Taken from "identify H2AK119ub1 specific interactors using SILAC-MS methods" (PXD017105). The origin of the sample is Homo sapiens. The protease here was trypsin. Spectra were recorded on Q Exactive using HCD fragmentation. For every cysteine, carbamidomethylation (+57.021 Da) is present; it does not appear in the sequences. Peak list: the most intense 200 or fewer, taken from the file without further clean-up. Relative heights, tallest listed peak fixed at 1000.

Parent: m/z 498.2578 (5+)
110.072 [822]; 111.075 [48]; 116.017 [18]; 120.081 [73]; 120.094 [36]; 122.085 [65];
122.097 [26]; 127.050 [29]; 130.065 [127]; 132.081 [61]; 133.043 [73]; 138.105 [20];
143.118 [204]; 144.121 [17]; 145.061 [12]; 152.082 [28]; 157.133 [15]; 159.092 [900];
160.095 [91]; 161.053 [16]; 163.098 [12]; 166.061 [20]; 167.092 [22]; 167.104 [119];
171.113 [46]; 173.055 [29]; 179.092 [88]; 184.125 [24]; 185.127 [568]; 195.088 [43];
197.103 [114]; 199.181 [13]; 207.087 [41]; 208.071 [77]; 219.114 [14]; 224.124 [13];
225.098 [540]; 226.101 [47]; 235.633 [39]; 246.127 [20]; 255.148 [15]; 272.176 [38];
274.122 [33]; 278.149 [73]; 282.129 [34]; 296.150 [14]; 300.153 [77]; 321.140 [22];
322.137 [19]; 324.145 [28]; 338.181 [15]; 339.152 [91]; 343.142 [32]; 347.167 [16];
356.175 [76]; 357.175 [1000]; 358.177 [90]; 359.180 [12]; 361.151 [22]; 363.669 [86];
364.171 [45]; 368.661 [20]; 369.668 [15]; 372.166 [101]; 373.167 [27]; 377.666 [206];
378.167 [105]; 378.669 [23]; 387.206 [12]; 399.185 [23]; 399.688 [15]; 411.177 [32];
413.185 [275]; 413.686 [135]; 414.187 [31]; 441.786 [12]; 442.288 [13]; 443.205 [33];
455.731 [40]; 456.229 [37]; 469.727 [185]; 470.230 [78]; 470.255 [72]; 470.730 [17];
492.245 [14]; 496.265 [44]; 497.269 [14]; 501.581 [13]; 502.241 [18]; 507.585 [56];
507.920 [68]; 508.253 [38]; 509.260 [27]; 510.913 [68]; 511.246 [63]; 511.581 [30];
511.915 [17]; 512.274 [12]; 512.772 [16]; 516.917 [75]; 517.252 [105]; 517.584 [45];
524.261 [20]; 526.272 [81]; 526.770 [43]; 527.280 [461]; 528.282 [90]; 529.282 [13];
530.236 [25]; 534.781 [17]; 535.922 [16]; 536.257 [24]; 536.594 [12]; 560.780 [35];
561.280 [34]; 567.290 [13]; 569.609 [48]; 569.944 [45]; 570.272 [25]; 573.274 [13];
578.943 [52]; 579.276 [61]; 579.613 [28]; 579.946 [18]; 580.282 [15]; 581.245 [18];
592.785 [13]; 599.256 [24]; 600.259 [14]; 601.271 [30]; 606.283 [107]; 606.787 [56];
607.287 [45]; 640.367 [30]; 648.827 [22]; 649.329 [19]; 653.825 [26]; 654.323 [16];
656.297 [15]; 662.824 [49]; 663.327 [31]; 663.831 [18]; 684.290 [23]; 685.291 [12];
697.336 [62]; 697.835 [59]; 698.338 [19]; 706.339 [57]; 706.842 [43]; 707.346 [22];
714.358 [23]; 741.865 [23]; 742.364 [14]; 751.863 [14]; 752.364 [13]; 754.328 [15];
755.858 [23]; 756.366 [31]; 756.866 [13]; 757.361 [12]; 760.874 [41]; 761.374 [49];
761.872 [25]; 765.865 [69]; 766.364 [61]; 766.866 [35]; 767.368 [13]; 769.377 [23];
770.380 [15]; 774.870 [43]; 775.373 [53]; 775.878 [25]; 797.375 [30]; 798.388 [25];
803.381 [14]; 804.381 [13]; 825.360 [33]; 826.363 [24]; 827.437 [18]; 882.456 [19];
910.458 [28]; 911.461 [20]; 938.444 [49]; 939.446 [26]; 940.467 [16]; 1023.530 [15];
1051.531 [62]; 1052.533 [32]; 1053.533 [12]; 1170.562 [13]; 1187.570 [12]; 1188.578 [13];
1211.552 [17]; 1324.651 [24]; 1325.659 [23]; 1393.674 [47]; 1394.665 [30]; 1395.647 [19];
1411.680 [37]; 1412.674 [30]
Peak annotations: y3 = 357.175, immonium W = 159.092, immonium H = 110.072, y1 = 185.127, b2 = 225.098, y5 = 527.280, b8^2 = 413.185, b7^2 = 377.666, internal-LG-CO = 143.118, b9^2 = 469.727, b8^2 iso1 = 413.686, a2 = 197.103, b11^2 = 606.283, b7^2 iso1 = 378.167, b14^3 iso1 = 517.252, b3 = 372.166, immonium W iso1 = 160.095, y3 iso1 = 358.177, y5 iso1 = 528.282, y3^2 = 179.092, b10^2 = 526.272, b9^2 iso1 = 470.230, y2 = 300.153, b14^3 = 516.917, immonium F = 120.081, immonium C(cam) = 133.043, y4 = 470.255, b14-H2O^2 = 765.865, b10 = 1051.531, b13-H2O^2 = 697.336, b14-H2O^2 iso1 = 766.364, b15^3 iso1 = 579.276, b13-H2O^2 iso1 = 697.835, b13^2 = 706.339, b11^2 iso1 = 606.787, b14^2 iso1 = 775.373, b15^3 = 578.943, b12^2 = 662.824, b9 = 938.444, immonium H iso1 = 111.075, b2 iso1 = 226.101, b13-H2O = 1393.674, internal-LG = 171.113, b11^2 iso2 = 607.287, b14^3 iso2 = 517.584, b14^2 = 774.870, b13^2 iso1 = 706.842, b10^2 iso1 = 526.770, b2-H2O = 207.087, y4^2 = 235.633, b13 = 1411.680, b14-H2O^2 iso2 = 766.866, b8 = 825.360, b4 = 443.205, internal-IC = 274.122, internal-SHW = 411.177, b10 iso1 = 1052.533, internal-CIS-H2O = 343.142, b8^2 iso2 = 414.187, b12^2 iso1 = 663.327, y6 = 640.367, b13-H2O iso1 = 1394.665, b13 iso1 = 1412.674, internal-GD = 173.055, a9 = 910.458, b15^3 iso2 = 579.613, internal-HW = 324.145, b3 iso1 = 373.167, b9 iso1 = 939.446, b12-H2O^2 = 653.825, b14^2 iso2 = 775.878, b5 = 530.236, b8 iso1 = 826.363, b6-H2O = 599.256, b12 = 1324.651, b7^2 iso2 = 378.669, b12 iso1 = 1325.659, b13^2 iso2 = 707.346, internal-CIS = 361.151, internal-ISHW = 524.261, internal-IC-CO = 246.127, a9 iso1 = 911.461, b7-H2O^2 = 368.661, b13-H2O^2 iso2 = 698.338, b12^2 iso2 = 663.831, a5 = 502.241, b15^3 iso3 = 579.946, b11 = 1211.552, b9^2 iso2 = 470.730, internal-LG-CO iso1 = 144.121, b12-H2O^2 iso1 = 654.323, internal-ISH = 338.181, a10 = 1023.530, b7 = 754.328, internal-HW-CO = 296.150, b6-H2O iso1 = 600.259, internal-FA = 219.114, y5 iso2 = 529.282, b14-H2O^2 iso3 = 767.368, internal-LIC = 387.206, internal-GD-CO = 145.061, y3 iso2 = 359.180, b10 iso2 = 1053.533
Candidate sequences:
1. SHFASSHALICISHWILGIGDR[+10.0083], high, 99%
Modifications: a heavy SILAC label on R22
Theoretical neutral mass: 2486.2517 Da
Share of listed intensity explained: 76%
Bond coverage: 19 of 21
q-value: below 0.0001
Protein match: DNA-dependent protein kinase catalytic subunit (PRKDC, P78527)
Protein positions: 3902-3923
Measured neutral mass: 2486.253 Da
Order taken from the database: S1-H2, S6-H7